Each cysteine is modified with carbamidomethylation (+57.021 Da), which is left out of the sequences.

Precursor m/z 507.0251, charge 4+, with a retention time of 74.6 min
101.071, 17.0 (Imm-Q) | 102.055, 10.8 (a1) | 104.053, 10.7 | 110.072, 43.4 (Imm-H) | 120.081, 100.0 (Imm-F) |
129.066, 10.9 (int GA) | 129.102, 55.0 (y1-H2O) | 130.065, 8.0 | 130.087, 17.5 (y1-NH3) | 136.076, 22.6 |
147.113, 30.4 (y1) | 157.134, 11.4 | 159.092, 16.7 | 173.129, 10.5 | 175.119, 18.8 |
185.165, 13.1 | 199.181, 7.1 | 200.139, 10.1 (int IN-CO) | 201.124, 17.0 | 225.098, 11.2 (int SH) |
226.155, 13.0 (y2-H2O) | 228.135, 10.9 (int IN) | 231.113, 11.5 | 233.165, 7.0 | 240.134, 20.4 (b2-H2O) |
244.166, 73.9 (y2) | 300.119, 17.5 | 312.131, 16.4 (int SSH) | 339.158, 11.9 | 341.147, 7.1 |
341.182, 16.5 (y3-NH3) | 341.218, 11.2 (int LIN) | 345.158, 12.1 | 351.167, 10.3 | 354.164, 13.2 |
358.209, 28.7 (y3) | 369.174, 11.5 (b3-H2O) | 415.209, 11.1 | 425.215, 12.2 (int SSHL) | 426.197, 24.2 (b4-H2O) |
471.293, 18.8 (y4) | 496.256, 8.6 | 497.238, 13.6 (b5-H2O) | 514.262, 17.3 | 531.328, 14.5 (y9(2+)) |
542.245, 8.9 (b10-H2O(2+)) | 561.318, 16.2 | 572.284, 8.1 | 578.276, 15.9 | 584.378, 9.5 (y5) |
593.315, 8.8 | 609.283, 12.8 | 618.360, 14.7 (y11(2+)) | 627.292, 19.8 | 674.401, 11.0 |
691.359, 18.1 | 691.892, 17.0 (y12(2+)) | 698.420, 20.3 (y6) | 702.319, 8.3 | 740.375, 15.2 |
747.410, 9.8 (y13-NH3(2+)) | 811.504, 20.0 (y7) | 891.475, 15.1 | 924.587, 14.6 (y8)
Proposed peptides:
1. EKEGAQFSSHLINLLNPK: 0.99
PTMs: none; Elemental formula: C90H145N25O28; Calculated monoisotopic mass: 2024.0691 Da; Cleavages seen: 11 of 17; Protein match: Phospholipase A-2-activating protein (PLAA, Q9Y263); Position in protein: 633-650; Precursor neutral mass: 2024.071 Da

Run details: The biological source of the sample is Homo sapiens. Sample conditions: material: bladder tissue; method: LC-MS/MS, Q Exactive HF. Fragmentation mode: HCD.